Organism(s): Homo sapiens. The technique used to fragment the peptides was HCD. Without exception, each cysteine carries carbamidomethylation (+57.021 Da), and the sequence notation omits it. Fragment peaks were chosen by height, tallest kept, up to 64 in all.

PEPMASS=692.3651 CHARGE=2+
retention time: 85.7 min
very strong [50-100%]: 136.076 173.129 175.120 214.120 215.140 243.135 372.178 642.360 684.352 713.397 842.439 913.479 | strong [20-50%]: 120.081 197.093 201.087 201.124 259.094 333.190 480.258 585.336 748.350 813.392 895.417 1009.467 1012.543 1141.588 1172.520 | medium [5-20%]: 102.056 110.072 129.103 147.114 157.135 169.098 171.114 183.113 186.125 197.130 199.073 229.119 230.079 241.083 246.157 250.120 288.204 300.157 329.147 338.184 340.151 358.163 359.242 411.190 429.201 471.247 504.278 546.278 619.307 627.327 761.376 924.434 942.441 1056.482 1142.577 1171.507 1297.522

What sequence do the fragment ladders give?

The precursor ion (m/z 692.3651, charge 2+) has a neutral mass of 1382.716 Da.

The y series is read from the C-terminus and starts from water plus a proton (19.018):
y1 175.120: +156.102 = R
y2 288.204: +113.084 = L/I
y3 359.242: +71.038 = A
y5 585.336: +226.094 = a gap consistent with E + P
y6 642.360: +57.024 = G
y7 713.397: +71.037 = A
y8 842.439: +129.042 = E
y9 913.479: +71.040 = A
y10 1012.543: +99.064 = V
y11 1141.588: +129.045 = E
Gap from the last y ion to MH+: 242.13 = a gap consistent with E + L/I, or K + N

The b-ion series, read from the N-terminus, with a start of 1.007 (one proton):
b2 243.135: +242.128 = a gap consistent with E + L/I, or K + N
b3 372.178: +129.043 = E
b4 471.247: +99.069 = V

What the steps support is [242.128]EVAEAG[226.094]ALR; they leave the rest open. Each L may be isoleucine.

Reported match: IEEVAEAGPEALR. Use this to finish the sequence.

242.128: IE, 242.127 by calculation
226.094: PE, 226.095 by calculation
Its calculated mass is 1382.704 Da, and the precursor gives 1382.716.

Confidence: confident, 99%
Matched peaks:
102.056	immonium E
171.114	internal VA
175.120	y1
201.087	internal AE
201.124	internal EV-28
215.140	a2
229.119	internal EV
241.083	internal EE-18
243.135	b2
259.094	internal EE
288.204	y2
300.157	internal EVA
329.147	internal AEAG
340.151	internal EEV-18
358.163	internal EEV
359.242	y3
372.178	b3
429.201	internal EEVA
471.247	b4
585.336	y5
642.360	y6
713.397	y7
842.439	y8
913.479	y9
1012.543	y10
1141.588	y11